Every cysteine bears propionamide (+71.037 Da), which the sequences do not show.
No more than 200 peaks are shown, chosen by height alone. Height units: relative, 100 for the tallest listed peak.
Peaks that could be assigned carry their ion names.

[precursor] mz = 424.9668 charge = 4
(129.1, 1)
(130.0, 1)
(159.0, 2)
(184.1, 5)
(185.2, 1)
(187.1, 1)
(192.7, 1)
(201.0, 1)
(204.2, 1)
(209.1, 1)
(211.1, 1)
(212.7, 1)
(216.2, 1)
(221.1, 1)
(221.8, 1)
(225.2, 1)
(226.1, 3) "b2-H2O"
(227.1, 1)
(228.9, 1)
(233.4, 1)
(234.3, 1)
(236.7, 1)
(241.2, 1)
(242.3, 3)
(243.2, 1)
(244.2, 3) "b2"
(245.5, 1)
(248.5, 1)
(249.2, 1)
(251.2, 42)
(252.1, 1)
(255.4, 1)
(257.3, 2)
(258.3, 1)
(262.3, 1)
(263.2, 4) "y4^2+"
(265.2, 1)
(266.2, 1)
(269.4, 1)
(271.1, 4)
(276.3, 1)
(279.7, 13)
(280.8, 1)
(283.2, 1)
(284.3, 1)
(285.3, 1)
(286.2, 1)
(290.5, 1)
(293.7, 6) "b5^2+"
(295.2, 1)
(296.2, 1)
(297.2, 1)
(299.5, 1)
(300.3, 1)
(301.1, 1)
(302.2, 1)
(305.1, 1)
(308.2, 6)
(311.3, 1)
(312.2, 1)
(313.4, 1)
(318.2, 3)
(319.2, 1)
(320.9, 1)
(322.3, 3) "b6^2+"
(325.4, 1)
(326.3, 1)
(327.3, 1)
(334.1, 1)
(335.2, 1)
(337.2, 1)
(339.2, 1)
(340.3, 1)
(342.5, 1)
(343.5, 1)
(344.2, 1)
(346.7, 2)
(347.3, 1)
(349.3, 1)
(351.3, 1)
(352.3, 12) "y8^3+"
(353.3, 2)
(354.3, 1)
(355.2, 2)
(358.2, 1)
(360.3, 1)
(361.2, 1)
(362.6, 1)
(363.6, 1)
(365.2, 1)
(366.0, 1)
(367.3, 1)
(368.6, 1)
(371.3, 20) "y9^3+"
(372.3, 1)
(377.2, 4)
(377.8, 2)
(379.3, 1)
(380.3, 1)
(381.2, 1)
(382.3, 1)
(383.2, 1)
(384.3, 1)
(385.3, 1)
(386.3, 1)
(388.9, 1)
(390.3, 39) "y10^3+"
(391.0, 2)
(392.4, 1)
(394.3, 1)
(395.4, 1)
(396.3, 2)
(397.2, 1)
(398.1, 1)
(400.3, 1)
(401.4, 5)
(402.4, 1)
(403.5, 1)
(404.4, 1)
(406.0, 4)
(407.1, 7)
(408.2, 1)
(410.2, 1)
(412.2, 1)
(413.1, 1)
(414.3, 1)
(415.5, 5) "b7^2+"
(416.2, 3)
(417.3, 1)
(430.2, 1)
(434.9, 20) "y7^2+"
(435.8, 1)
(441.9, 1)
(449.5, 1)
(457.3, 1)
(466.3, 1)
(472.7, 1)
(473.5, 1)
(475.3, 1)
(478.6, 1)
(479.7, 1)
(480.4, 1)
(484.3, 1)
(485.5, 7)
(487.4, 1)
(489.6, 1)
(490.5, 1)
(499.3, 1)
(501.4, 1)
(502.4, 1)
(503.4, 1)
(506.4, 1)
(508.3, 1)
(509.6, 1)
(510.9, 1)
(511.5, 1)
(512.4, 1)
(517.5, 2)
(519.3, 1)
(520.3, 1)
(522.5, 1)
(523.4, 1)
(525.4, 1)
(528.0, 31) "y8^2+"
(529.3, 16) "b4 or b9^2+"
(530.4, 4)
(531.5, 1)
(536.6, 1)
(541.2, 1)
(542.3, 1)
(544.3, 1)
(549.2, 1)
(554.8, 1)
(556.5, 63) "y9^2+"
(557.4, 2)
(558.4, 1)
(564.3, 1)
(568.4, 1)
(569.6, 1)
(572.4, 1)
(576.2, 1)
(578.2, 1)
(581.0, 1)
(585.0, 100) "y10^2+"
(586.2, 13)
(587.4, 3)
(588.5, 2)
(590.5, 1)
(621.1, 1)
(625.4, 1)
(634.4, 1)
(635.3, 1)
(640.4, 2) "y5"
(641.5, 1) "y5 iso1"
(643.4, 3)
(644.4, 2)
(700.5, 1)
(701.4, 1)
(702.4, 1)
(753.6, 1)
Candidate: DKWVGGWDIDLQHK
Assignment confidence: high, 99%
Modifications: none
Elemental formula: C78H113N21O22
Calculated monoisotopic mass: 1695.8369 Da
Mass error: +0.7 ppm
Share of listed intensity explained: 57%
Cleavages seen: 7 of 13
Neutral mass: 1695.838 Da

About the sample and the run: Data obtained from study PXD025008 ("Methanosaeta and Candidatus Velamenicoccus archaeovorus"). Conditions of this sample: run type: fraction series; organism: Methanosaeta and Candidatus Velamenicoccus archaeovorus (enrichment culture); material: cells; medium: methanogenic medium with limonene as carbon source; extract: 10 000 S pellet (10kS cells); fraction: gel slice 04. Enzyme: trypsin. The fragmentation method was CID, and the measurements were made on LTQ Orbitrap Velos. Expect fragment mass errors of up to 0.5 m/z.